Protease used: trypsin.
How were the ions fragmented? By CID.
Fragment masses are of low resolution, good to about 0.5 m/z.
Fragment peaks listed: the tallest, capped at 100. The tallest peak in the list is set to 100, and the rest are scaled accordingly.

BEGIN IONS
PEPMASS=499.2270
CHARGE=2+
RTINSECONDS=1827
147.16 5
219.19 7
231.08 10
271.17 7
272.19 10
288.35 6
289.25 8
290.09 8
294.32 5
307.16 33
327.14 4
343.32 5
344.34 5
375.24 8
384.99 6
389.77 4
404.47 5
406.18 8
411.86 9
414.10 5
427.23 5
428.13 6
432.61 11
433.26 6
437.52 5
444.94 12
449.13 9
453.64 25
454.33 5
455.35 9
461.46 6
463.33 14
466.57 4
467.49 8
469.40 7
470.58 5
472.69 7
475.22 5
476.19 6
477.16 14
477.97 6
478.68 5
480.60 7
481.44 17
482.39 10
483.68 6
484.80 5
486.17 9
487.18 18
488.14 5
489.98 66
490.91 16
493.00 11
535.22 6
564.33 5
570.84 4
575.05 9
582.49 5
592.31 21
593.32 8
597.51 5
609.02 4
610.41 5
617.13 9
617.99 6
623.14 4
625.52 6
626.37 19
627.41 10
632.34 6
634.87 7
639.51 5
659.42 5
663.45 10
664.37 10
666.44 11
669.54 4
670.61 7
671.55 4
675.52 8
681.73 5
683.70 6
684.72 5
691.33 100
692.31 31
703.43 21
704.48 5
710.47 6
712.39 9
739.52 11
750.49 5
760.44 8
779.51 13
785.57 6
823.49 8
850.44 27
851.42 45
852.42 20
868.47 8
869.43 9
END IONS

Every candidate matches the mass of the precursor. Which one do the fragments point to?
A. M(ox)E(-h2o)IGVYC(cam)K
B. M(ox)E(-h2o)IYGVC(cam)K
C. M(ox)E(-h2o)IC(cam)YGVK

The answer is B. Counting the matched b and y ions gives 8 for A, 11 for B and 6 for C.

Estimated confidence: 90%
Peaks accounted for:
mz,ion
147.16,y1
307.16,y2
406.18,y3
463.33,y4
626.37,y5
739.52,y6
850.44,y7
535.22,b4
592.31,b5
691.33,b6
851.42,b7
231.08,a2
489.98,parent-H2O++
593.32,b5 isotope
627.41,y5 isotope
692.31,b6 isotope
852.42,b7 isotope